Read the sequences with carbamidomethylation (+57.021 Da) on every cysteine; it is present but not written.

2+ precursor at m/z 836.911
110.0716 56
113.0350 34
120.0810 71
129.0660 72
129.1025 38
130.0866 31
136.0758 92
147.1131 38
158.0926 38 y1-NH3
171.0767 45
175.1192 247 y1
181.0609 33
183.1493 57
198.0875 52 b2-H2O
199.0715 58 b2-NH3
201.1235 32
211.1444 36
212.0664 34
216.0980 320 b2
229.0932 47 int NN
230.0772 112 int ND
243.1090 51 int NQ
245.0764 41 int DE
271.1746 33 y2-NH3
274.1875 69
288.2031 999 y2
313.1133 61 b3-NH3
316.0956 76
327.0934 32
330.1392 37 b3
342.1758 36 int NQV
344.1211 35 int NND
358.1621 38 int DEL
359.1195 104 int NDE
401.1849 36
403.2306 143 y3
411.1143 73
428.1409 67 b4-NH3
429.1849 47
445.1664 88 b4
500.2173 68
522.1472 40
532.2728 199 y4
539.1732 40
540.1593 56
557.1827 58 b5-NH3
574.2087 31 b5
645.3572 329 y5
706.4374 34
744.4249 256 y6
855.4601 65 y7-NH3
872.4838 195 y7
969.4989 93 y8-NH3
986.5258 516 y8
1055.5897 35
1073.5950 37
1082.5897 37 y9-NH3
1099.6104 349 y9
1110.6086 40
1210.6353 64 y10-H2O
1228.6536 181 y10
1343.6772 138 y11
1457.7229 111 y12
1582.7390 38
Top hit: TNNDELNQVIEDLR (very strong)
Modifications: none
Elemental formula: C68H113N21O28
Source protein: Protein lava lamp-like (LOC118263635, A0A9R0CWJ0)
Location: 2507-2520

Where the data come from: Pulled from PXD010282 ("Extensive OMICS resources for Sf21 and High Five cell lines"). The study covers Spodoptera frugiperda and Trichoplusia ni. Sample conditions: strain: Sf21; material: cells; extract: tryptic peptides, high pH reversed-phase prefractionated; method: MaxQuant Andromeda peak list, HCD FTMS. Digestion: trypsin. Note that fragments of known charge are reported as if singly charged.